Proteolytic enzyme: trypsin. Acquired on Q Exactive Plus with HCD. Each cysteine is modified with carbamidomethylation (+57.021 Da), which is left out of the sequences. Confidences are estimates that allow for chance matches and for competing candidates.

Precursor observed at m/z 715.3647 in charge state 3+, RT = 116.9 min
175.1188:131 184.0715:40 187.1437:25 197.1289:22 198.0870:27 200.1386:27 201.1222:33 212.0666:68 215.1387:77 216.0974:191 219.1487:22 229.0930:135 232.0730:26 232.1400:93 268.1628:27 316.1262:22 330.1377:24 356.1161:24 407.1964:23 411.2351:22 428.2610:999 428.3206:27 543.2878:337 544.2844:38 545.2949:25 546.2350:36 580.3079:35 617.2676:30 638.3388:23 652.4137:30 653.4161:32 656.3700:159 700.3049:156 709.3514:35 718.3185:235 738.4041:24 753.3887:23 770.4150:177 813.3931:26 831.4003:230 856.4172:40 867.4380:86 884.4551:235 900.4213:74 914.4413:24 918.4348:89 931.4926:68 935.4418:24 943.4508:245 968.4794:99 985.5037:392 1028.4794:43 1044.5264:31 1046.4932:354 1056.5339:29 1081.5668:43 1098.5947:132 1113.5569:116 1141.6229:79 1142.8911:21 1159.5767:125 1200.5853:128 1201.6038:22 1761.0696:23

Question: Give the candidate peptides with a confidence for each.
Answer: KACADATLSQITNNIDPVGR (confidence 99%)

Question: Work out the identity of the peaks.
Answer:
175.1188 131 y1
184.0715 40 ?
187.1437 25 TL-CO internal
197.1289 22 PV internal
198.0870 27 SQ-H2O internal
200.1386 27 b2
201.1222 33 LS internal
212.0666 68 ?
215.1387 77 TL internal
216.0974 191 SQ internal
219.1487 22 ?
229.0930 135 ?
232.0730 26 AC internal
232.1400 93 y2
268.1628 27 ?
316.1262 22 ?
330.1377 24 TNN internal
356.1161 24 ?
407.1964 23 b8-H2O 2+
411.2351 22 y4-NH3
428.2610 999 y4
428.3206 27 ?
543.2878 337 y5
544.2844 38 ?
545.2949 25 ?
546.2350 36 b5
580.3079 35 ?
617.2676 30 b6
638.3388 23 ?
652.4137 30 ?
653.4161 32 ?
656.3700 159 y6
700.3049 156 b7-H2O
709.3514 35 ?
718.3185 235 b7
738.4041 24 ?
753.3887 23 y7-NH3
770.4150 177 y7
813.3931 26 b8-H2O
831.4003 230 b8
856.4172 40 ?
867.4380 86 y8-NH3
884.4551 235 y8
900.4213 74 b9-H2O
914.4413 24 ?
918.4348 89 b9
931.4926 68 ?
935.4418 24 ?
943.4508 245 ?
968.4794 99 y9-NH3
985.5037 392 y9
1028.4794 43 b10-H2O
1044.5264 31 ?
1046.4932 354 b10
1056.5339 29 ?
1081.5668 43 y10-NH3
1098.5947 132 y10
1113.5569 116 ?
1141.6229 79 ?
1142.8911 21 ?
1159.5767 125 b11
1200.5853 128 ?
1201.6038 22 ?
1761.0696 23 ?
Likely co-fragmented peptide: NNSGLSFEELYR (2+, m/z 714.84): b2 = 229.0930, b3 = 316.1262, y4 = 580.3079, y5 = 709.3514, y6 = 856.4172, y7 = 943.4508, y8 = 1056.5339, y9 = 1113.5569, y10 = 1200.5853